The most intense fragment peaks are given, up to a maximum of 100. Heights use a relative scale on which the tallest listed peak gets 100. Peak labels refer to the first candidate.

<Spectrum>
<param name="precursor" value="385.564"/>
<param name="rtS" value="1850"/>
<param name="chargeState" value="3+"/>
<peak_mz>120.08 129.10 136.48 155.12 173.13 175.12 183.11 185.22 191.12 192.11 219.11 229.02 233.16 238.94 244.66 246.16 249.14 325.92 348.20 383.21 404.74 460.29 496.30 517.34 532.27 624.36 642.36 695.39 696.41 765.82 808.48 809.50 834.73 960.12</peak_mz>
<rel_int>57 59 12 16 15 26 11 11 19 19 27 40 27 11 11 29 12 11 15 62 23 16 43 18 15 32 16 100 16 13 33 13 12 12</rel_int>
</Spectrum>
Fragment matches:
- 120.08: imm F
- 175.12: y1+
- 183.11: b2-NH3+
- 191.12: int. AF-CO
- 192.11: y3++
- 219.11: int. AF
- 246.16: y2+
- 348.20: y6++
- 383.21: y3+
- 404.74: y7++
- 460.29: b4+
- 496.30: y4+
- 624.36: y5+
- 642.36: b6-NH3+
- 695.39: y6+
- 808.48: y7+
Proposed peptide: KAFLAQIHAR
Conf.: very strong, 99%
Modifications: none
Molecular formula: C53H87N17O12
Intensity explained: 62%
Species: Homo sapiens
Observed mass: 1153.670 Da

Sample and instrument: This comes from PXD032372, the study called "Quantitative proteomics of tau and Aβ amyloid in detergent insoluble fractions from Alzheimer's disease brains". Sample organism: Homo sapiens. enzyme=Lys-N. The mass spectrometer used was Orbitrap Eclipse, with HCD as the fragmentation method.